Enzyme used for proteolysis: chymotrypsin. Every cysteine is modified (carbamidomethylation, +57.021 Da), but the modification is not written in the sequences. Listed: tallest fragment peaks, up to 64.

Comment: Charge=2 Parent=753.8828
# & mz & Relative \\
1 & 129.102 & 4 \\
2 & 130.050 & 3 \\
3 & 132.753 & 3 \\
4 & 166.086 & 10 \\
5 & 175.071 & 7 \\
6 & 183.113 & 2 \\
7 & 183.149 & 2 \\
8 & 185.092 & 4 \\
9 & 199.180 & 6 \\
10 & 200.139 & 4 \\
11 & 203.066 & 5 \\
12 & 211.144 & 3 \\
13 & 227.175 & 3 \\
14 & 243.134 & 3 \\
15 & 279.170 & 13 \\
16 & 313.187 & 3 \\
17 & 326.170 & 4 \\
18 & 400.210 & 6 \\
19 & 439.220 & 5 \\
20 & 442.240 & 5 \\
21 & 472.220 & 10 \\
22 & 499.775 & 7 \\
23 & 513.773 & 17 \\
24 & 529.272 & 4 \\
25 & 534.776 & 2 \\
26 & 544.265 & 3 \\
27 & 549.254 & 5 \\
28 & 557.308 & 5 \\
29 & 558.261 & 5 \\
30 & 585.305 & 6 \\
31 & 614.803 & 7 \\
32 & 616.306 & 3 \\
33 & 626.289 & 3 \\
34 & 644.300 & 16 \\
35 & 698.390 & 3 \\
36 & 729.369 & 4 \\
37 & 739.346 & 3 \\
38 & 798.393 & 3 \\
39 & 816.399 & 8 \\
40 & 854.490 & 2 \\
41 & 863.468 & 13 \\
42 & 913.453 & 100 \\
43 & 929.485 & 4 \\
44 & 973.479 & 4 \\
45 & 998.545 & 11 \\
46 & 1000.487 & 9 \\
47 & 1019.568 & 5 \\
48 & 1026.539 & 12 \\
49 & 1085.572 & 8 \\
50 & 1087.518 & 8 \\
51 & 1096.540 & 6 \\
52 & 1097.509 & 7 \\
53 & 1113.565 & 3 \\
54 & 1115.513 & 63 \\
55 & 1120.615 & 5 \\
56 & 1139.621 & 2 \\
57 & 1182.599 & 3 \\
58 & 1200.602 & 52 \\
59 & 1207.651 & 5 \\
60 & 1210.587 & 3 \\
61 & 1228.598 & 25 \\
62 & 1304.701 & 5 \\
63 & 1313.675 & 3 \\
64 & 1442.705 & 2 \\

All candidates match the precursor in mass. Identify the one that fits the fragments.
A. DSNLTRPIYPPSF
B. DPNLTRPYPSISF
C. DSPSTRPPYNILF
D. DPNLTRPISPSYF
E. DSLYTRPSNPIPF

C, namely DSPSTRPPYNILF.

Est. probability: 99%
Explained peaks: y1 166.086, a2 175.071, b2 203.066, y2 279.170, internal PSTR 442.240, internal PPYN 472.220, b10-H2O 2+ 549.254, b10 2+ 558.261, internal PPYNI 585.305, b11 2+ 614.803, a6 616.306, b6-H2O 626.289, b6 644.300, internal PPYNIL 698.390, y7 863.468, y8 1019.568, a10 1087.518, b10-H2O 1097.509, b10 1115.513, y9 1120.615, a11 1200.602, y10 1207.651, b11-H2O 1210.587, b11 1228.598, y11 1304.701